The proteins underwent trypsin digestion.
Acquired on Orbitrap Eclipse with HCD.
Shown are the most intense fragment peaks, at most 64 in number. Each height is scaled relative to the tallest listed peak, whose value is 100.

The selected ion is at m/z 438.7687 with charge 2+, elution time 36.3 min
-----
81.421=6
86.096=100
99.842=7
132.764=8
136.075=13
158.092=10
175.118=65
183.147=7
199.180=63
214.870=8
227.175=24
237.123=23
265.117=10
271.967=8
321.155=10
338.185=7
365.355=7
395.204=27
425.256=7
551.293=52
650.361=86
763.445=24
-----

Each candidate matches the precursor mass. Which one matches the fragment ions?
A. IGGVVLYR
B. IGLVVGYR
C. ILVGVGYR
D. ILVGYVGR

It's C: ILVGVGYR. b and y ions that find a matching peak: 3 for A, 4 for B, 7 for C and 5 for D.

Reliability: confident
Ions assigned:
| m/z | ion |
|---|---|
| 86.10 | immonium L/I |
| 136.08 | immonium Y |
| 158.09 | y(1)-NH3+ |
| 175.12 | y(1)+ |
| 199.18 | a(2)+ |
| 227.18 | b(2)+ |
| 321.16 | y(2)-NH3+ |
| 338.19 | y(2)+ |
| 395.20 | y(3)+ |
| 551.29 | y(5)+ |
| 650.36 | y(6)+ |
| 763.45 | y(7)+ |